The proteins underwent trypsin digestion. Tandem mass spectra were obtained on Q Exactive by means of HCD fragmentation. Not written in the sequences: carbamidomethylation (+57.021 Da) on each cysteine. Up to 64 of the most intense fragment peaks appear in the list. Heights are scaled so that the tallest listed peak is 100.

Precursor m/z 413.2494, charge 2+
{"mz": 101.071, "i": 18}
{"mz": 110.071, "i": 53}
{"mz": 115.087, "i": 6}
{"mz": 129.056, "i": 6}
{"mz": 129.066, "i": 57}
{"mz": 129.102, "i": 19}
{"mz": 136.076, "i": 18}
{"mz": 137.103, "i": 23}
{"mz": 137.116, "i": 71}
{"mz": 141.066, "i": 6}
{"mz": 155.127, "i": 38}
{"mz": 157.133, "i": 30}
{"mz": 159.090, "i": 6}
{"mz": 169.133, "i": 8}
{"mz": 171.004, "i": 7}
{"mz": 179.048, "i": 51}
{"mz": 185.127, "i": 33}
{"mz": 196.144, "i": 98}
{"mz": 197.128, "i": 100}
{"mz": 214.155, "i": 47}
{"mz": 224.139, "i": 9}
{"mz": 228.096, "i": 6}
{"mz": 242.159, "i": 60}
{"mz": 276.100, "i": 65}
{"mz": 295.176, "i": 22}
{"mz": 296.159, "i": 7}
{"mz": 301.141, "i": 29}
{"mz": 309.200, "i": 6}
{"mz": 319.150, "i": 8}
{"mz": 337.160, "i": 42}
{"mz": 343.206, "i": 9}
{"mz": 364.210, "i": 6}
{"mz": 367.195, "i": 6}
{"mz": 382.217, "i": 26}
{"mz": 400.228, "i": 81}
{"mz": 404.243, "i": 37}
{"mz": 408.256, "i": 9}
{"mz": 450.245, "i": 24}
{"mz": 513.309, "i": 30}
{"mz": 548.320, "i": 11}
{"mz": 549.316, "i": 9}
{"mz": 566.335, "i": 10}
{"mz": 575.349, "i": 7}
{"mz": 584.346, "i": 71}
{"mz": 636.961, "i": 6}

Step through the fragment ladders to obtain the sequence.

The neutral mass calculated from the precursor m/z 413.2494 and charge 2+ is 824.484 Da.

y series, C-terminal residue first, counted from water plus a proton (19.018):
y1 155.127: +136.109 = K(+8.01)
y2 242.159: +87.032 = S
y3 343.206: +101.047 = T
y4 400.228: +57.022 = G
y5 513.309: +113.081 = L/I
Gap from the last y ion to MH+: 312.18 = possibly R + R

Sequence with mass gaps: (312.18 Da)LGTSK(+8). Each L may be isoleucine.

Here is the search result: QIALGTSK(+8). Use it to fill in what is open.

312.18 Da is QIA, whose residues add up to 312.180.
Whole peptide: calculated 824.485 Da, measured 824.484.

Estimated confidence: 0.99
Assigned peaks:
- 400.228: y4
- 584.346: b6
- 137.116: y1-H2O
- 242.159: y2
- 214.155: a2
- 155.127: y1
- 404.243: precursor-H2O++
- 513.309: y5
- 382.217: y4-H2O
- 295.176: b3-H2O
- 101.071: a1
- 566.335: b6-H2O
- 343.206: y3
- 224.139: b2-H2O
- 408.256: b4-H2O
- 296.159: b3-NH3